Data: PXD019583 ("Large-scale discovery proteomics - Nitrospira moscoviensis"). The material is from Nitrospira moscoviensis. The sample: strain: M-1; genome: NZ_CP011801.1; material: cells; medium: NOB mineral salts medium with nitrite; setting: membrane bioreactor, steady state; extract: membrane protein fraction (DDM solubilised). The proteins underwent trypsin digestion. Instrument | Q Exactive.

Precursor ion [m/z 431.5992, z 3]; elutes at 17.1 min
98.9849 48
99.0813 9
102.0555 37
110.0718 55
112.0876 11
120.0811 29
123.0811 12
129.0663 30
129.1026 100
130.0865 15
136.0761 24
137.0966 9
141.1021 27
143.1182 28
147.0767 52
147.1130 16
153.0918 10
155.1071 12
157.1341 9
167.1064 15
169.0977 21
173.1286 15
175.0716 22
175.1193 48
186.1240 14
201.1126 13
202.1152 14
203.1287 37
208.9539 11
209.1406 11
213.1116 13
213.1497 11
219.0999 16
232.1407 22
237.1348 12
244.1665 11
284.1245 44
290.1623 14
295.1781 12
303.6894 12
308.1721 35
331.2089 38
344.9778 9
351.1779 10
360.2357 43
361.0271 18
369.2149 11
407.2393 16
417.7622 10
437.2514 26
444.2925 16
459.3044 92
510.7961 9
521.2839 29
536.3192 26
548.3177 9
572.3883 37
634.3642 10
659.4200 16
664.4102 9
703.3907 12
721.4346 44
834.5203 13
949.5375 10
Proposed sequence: GLHVNLSIVGRK, probability 0.99
Mods: none
Elemental formula: C57H101N19O15
Calculated monoisotopic mass: 1291.7725 Da
Explained intensity: 37%
Bonds covered: 8 of 11
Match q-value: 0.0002
Protein match: ATP synthase gamma chain (atpG, A0A0K2G6Y5)
Stretches of unproven order: G1-H3, G10-R11
What each peak is:
Imm-H: 110.0718
Imm-R-NH3: 112.0876
y1-H2O: 129.1026
y1-NH3: 130.0865
a2: 143.1182
y1: 147.1130
b3-H2O: 290.1623
b3: 308.1721
internal HVN: 351.1779
y3: 360.2357
b4: 407.2393
y4: 459.3044
b5: 521.2839
y5: 572.3883
b6: 634.3642
y6: 659.4200
b7-H2O: 703.3907
Likely also present: SSPADIGKVYVR (3+), giving b2 175.0716, y1 175.1193, y3 437.2514, y4 536.3192, y5 664.4102, y6 721.4346, y7 834.5203